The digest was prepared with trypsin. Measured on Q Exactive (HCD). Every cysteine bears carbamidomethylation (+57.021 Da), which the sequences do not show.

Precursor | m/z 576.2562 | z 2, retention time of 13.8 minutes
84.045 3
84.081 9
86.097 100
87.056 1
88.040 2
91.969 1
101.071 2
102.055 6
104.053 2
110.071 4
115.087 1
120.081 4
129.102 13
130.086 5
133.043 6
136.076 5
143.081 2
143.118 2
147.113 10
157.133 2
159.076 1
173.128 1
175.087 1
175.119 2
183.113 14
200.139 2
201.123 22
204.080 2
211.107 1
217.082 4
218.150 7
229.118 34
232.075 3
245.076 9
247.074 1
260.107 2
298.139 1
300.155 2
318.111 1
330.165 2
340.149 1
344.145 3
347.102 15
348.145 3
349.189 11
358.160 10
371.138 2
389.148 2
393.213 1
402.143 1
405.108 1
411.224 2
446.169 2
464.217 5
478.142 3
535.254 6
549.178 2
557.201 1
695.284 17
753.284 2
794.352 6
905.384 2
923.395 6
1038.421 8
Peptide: IDEVCADMAK
Certainty: firm
Lower-ranked matches: none found
Modified residues: only the fixed ones
Error: -1.7 ppm
Intensity explained: 86%
Bonds covered: 9 of 9
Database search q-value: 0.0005
Precursor neutral mass: 1150.498 Da
Residues the ladder does not order: none
Annotated peaks: {"84.05": "Imm-E-H2O", "84.08": "Imm-K-NH3", "86.10": "Imm-L/I", "88.04": "Imm-D", "102.06": "Imm-E", "104.05": "Imm-M", "129.10": "y(1)-H2O", "130.09": "y(1)-NH3", "133.04": "Imm-C(cam)", "147.11": "y(1)", "200.14": "y(2)-H2O", "201.12": "a(2)", "204.08": "internal CA-CO", "211.11": "b(2)-H2O", "217.08": "internal DE-CO", "218.15": "y(2)", "229.12": "b(2)", "232.08": "internal CA", "245.08": "internal DE", "247.07": "internal DM", "260.11": "internal VC", "318.11": "internal ADM", "330.17": "a(3)", "340.15": "b(3)-H2O", "344.15": "internal DEV", "347.10": "internal CAD", "348.15": "y(6)++", "349.19": "y(3)", "358.16": "b(3)", "371.14": "internal EVC-H2O", "389.15": "internal EVC", "446.17": "internal VCAD", "464.22": "y(4)", "478.14": "internal CADM", "535.25": "y(5)", "695.28": "y(6)", "794.35": "y(7)", "905.38": "y(8)-H2O", "923.40": "y(8)", "1038.42": "y(9)"}